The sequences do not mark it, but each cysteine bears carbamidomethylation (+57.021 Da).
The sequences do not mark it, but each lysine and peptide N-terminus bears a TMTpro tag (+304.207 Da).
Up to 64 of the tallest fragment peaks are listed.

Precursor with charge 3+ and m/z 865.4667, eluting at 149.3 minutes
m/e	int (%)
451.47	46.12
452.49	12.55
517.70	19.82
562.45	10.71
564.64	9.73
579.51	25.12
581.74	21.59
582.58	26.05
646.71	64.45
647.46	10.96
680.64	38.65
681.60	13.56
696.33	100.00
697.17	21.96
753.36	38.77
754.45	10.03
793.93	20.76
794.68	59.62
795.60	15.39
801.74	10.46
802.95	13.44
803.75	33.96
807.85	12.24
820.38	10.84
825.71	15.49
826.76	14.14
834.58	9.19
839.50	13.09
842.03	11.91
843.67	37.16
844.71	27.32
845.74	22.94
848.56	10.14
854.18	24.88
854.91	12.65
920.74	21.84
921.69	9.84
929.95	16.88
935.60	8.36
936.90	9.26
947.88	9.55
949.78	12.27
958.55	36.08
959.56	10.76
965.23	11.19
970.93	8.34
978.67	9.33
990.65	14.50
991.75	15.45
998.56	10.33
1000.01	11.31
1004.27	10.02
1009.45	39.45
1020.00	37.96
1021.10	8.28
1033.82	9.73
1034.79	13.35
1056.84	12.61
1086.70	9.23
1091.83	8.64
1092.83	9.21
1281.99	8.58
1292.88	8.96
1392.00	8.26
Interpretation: QASEAELEEVLTFYTQK
Estimated probability: 0.99
Modified residues: only the fixed ones; Chemical formula: C104[13C]14H186N22[15N]4O38; Bonds covered: 10 of 16; Protein: Tubulin polyglutamylase TTLL5 (TTLL5, Q6EMB2); Position in protein: 794-810; Stretches of unproven order: Q1-E6
Labelled peaks:
ion	m/z
y1	451.47
y2	579.51
y3	680.64
y4	843.67
y5	990.65
y6	1091.83
b6	920.74
b7	1033.82
b9++	646.71
b10++	696.33
y2-NH3	562.45
y1 isotope	452.49
y3 isotope	681.60
b6 isotope	921.69

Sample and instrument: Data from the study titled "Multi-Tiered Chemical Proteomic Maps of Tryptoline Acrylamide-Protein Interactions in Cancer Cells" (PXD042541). organism=Homo sapiens. Sample conditions: strain: Ramos; material: cells. Protease used: trypsin. The fragmentation method was CID. Fragment masses are of low resolution, good to about 0.5 m/z.